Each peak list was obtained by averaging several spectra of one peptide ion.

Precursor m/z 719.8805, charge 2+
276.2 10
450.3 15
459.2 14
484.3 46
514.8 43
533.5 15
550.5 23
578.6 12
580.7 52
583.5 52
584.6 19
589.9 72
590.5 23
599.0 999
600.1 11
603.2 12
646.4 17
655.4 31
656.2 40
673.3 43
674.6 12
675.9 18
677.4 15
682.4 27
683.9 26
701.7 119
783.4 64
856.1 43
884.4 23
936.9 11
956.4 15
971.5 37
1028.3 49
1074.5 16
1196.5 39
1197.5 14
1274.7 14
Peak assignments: y2 = 276.2 | y4 = 484.3 | y10++ = 514.8 | y11++ = 550.5 | y5 = 583.5 | y5 isotope = 584.6 | y12-H2O++ = 589.9 | y12++ = 599.0 | y13++ = 655.4 | b7 = 656.2 | y6 = 682.4 | y7 = 783.4 | y8 = 884.4 | y9 = 971.5 | y10 = 1028.3 | y12 = 1196.5 | y12 isotope = 1197.5
Candidate: ELPAGSTTVVHAEK
Assignment confidence: 99%
Modified residues: none; Monoisotopic mass: 1437.7464 Da; Intensity explained: 76%; Protein match: Nascent polypeptide-associated complex subunit alpha (egd2, P87147); Order not fixed by the main ion series: H11-A12, E13-K14

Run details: Derived from Schizosaccharomyces pombe. The fragments were produced by CID. The fragment scans are low resolution (about ±0.5 m/z).